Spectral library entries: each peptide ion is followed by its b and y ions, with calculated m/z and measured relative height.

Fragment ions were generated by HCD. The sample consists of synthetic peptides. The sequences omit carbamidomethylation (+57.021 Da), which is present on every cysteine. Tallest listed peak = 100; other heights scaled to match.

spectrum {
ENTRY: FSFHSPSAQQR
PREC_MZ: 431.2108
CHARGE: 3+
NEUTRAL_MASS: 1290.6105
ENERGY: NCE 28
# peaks
(175.119,10) = y1
(235.108,16) = b2
(251.640,2) = y4(2+)
(260.121,3) = b4(2+)
(303.178,22) = y2
(303.637,7) = b5(2+)
(343.683,28) = y6(2+)
(352.164,1) = b6(2+)
(387.199,6) = y7(2+)
(395.680,3) = b7(2+)
(431.236,52) = y3
(455.728,50) = y8(2+)
(502.273,44) = y4
(519.235,8) = b4
(529.262,22) = y9(2+)
(572.778,88) = y10(2+)
(589.305,34) = y5
(606.267,13) = b5
(686.358,100) = y6
(773.390,77) = y7
(790.352,5) = b7
(861.389,2) = b8
(910.449,6) = y8
}

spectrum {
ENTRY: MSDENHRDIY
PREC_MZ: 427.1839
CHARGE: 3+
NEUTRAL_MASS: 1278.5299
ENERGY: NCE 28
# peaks
(182.081,8) = y1
(219.080,2) = b2
(295.165,2) = y2
(352.180,1) = y5(2+)
(409.201,4) = y6(2+)
(473.723,8) = y7(2+)
(493.193,5) = b8(2+)
(531.236,14) = y8(2+)
(574.752,100) = y9(2+)
(703.352,7) = y5
(817.395,5) = y6
(946.438,3) = y7
}

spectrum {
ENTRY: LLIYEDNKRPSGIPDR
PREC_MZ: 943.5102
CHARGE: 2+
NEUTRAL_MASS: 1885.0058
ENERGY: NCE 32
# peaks
(175.119,100) = y1
(227.175,25) = b2
(340.259,7) = b3
(387.199,21) = y3
(557.304,4) = y5
(570.318,96) = y10(2+)
(627.831,21) = y11(2+)
(741.389,46) = y7
(773.884,7) = y13(2+)
(830.426,7) = y14(2+)
(1145.631,11) = b9
(1499.822,7) = b13
(1711.901,36) = b15
}

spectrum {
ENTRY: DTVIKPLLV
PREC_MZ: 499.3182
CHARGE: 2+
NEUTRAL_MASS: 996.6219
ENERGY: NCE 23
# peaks
(118.086,57) = y1
(217.082,51) = b2
(231.170,21) = y2
(316.150,28) = b3
(384.237,2) = b7(2+)
(391.281,22) = y7(2+)
(429.234,17) = b4
(440.779,6) = b8(2+)
(441.307,30) = y4
(441.805,1) = y8(2+)
(557.329,1) = b5
(569.402,45) = y5
(654.382,1) = b6
(682.486,100) = y6
(767.466,59) = b7
(781.555,65) = y7
(880.550,61) = b8
}

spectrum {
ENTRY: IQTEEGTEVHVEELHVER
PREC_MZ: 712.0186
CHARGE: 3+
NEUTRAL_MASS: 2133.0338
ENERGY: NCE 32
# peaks
(175.119,21) = y1
(242.150,49) = b2
(304.162,8) = y2
(343.198,8) = b3
(403.230,8) = y3
(505.767,3) = y8(2+)
(540.289,20) = y4
(574.296,25) = y9(2+)
(623.831,16) = y10(2+)
(653.373,15) = y5
(688.352,10) = y11(2+)
(738.876,7) = y12(2+)
(767.386,30) = y13(2+)
(782.416,13) = y6
(831.908,25) = y14(2+)
(896.429,20) = y15(2+)
(911.458,41) = y7
(946.953,100) = y16(2+)
(1010.527,35) = y8
(1010.982,4) = y17(2+)
(1147.585,49) = y9
(1246.654,15) = y10
(1375.696,4) = y11
(1533.766,3) = y13
}

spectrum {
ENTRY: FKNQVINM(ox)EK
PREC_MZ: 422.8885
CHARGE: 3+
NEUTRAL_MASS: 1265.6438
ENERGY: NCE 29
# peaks
(147.113,12) = y1
(259.640,9) = b4(2+)
(276.171,14) = b2
(309.174,3) = b5(2+)
(325.663,2) = y5(2+)
(390.214,10) = b3
(422.737,17) = b7(2+)
(423.191,25) = y3
(518.272,35) = b4
(537.234,100) = y4
(560.295,11) = y9(2+)
(617.341,20) = b5
(650.318,91) = y5
(749.386,6) = y6
(991.488,2) = y8
}

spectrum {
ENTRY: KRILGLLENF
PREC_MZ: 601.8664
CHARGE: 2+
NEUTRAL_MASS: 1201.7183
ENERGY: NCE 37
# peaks
(166.086,42) = y1
(280.129,25) = y2
(284.700,2) = b5(2+)
(285.203,13) = b2
(341.242,17) = b6(2+)
(397.784,10) = b7(2+)
(398.287,9) = b3
(462.305,9) = b8(2+)
(511.371,19) = b4
(519.327,3) = b9(2+)
(568.393,24) = b5
(681.477,100) = b6
(794.561,50) = b7
(923.604,72) = b8
(1037.647,17) = b9
(1074.631,1) = y9
}

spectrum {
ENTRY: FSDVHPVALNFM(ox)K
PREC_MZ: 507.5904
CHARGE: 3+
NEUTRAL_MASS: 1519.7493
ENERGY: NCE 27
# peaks
(147.113,3) = y1
(235.108,10) = b2
(294.148,3) = y2
(350.135,2) = b3
(391.695,1) = b7(2+)
(441.217,2) = y3
(468.255,13) = y8(2+)
(536.784,12) = y9(2+)
(540.777,2) = b10(2+)
(555.260,4) = y4
(643.832,36) = y11(2+)
(668.344,3) = y5
(683.315,1) = b6
(687.348,100) = y12(2+)
(739.381,10) = y6
(838.449,3) = y7
(853.420,2) = b8
(935.502,34) = y8
(1080.547,2) = b10
}

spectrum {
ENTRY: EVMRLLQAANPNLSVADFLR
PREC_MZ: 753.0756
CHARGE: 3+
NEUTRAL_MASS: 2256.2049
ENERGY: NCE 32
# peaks
(175.119,15) = y1
(229.118,6) = b2
(288.203,3) = y2
(315.176,2) = b5(2+)
(435.271,31) = y3
(435.747,10) = b7(2+)
(471.265,8) = b8(2+)
(506.784,3) = b9(2+)
(516.260,5) = b4
(550.298,14) = y4
(566.311,21) = y10(2+)
(612.332,13) = b11(2+)
(621.336,56) = y5
(629.344,5) = b5
(720.404,45) = y6
(725.895,9) = b13(2+)
(742.428,24) = b6
(807.436,100) = y7
(870.487,30) = b7
(871.483,12) = y16(2+)
(920.520,51) = y8
(941.524,29) = b8
(1012.561,42) = b9
(1015.054,3) = y18(2+)
(1034.563,27) = y9
(1126.604,100) = b10
(1131.616,70) = y10
(1245.659,16) = y11
(1316.696,4) = y12
(1337.699,4) = b12
}

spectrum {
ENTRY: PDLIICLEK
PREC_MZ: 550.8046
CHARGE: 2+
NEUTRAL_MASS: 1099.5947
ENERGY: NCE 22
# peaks
(147.113,17) = y1
(213.087,63) = b2
(276.155,11) = y2
(326.171,67) = b3
(389.239,7) = y3
(439.255,49) = b4
(549.270,39) = y4
(552.339,18) = b5
(662.354,100) = y5
(712.370,7) = b6
(775.438,59) = y6
(825.454,7) = b7
(888.522,67) = y7
(954.496,12) = b8
(1003.549,41) = y8
}

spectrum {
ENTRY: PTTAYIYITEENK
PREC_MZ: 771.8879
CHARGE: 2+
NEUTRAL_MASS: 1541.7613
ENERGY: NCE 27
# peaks
(147.113,5) = y1
(199.108,38) = b2
(261.156,15) = y2
(300.155,18) = b3
(371.193,37) = b4
(390.198,8) = y3
(519.241,12) = y4
(534.256,42) = b5
(620.289,37) = y5
(647.340,27) = b6
(733.373,30) = y6
(810.403,15) = b7
(896.436,100) = y7
(923.487,8) = b8
(1009.520,69) = y8
(1172.583,65) = y9
(1243.620,30) = y10
(1344.668,48) = y11
(1445.716,16) = y12
}

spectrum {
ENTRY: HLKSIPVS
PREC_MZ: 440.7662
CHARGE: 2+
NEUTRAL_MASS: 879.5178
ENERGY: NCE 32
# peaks
(106.050,18) = y1
(205.118,11) = y2
(251.150,100) = b2
(290.184,4) = b5(2+)
(302.171,58) = y3
(338.711,64) = b6(2+)
(379.245,39) = b3
(388.245,34) = b7(2+)
(466.277,20) = b4
(579.361,46) = b5
(630.382,8) = y6
(743.466,4) = y7
(775.482,4) = b7
}